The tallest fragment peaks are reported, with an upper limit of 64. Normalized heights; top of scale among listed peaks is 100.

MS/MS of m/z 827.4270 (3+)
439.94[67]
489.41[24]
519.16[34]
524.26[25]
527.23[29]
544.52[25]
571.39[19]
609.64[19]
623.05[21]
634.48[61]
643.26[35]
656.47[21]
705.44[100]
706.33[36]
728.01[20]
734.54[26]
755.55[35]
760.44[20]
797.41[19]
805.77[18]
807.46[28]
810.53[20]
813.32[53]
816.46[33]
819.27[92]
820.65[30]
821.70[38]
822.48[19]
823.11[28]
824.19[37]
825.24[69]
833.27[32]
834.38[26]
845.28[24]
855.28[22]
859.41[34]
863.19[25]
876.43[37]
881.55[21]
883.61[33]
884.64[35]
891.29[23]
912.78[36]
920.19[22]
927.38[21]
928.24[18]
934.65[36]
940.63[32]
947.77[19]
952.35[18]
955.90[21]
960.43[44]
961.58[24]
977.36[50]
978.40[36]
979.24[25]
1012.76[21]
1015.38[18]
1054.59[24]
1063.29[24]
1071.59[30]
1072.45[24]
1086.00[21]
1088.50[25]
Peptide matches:
1) ALKTIEVQYSELQTK(+43.01)ADEQSR 0.90
Modified residues: carbamylation on K15 | Chemical formula: C105H174N30O39 | Calculated mass: 2479.2554 Da | Protein: Myosin-3 (myo-3, P12844) | Species: Caenorhabditis elegans
Labelled peaks: {"489.41": "y8(2+)", "519.16": "y4", "623.05": "b11-H2O(2+)", "634.48": "y5", "656.47": "b6", "705.44": "y6", "706.33": "y6 iso1", "755.55": "b7", "821.70": "precursor-H2O(3+)", "876.43": "y7", "883.61": "b8", "977.36": "y8 or y16(2+)"}

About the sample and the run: The sample was sourced from Caenorhabditis elegans. Conditions of this sample: strain: N2; genotype: wild type; material: whole worms; time: young adult; extract: amyloid enrichment (water-recovered, NaCl-precipitated insoluble fraction). enzyme=trypsin. Setup: Orbitrap Fusion Lumos, HCD. Fragment m/z values are accurate only to about 0.5.